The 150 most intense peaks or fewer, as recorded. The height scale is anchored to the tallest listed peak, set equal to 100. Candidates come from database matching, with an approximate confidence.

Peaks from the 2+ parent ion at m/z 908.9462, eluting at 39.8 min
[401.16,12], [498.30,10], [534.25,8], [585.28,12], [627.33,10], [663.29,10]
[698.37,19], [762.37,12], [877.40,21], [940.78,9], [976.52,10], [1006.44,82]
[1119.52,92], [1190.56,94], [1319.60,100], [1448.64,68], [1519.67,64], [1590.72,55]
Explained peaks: 498.30 = b5, 534.25 = y4, 627.33 = b6, 663.29 = y5, 698.37 = b7, 762.37 = y6, 877.40 = y7, 1006.44 = y8, 1119.52 = y9, 1190.56 = y10, 1319.60 = y11, 1448.64 = y12, 1519.67 = y13, 1590.72 = y14
Candidate: LLAAEEAIEDVEETER 0.99
Modified residues: none | Calculated monoisotopic mass: 1815.8738 Da | Cleavages seen: 11 of 15 | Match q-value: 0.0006 | Order not fixed by the main ion series: E13-R16

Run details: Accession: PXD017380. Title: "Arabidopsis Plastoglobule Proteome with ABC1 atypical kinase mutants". In terms of species, the sample is from Arabidopsis thaliana. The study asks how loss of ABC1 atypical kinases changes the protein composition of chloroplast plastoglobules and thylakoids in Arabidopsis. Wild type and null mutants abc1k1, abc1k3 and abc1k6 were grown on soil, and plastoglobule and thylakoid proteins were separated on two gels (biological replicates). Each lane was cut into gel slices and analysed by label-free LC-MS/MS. The sample: strain: Col-0; time: 2.5 weeks growth; medium: soil, 16 hour photoperiod. The protease used was trypsin. Source instrument: Q Exactive.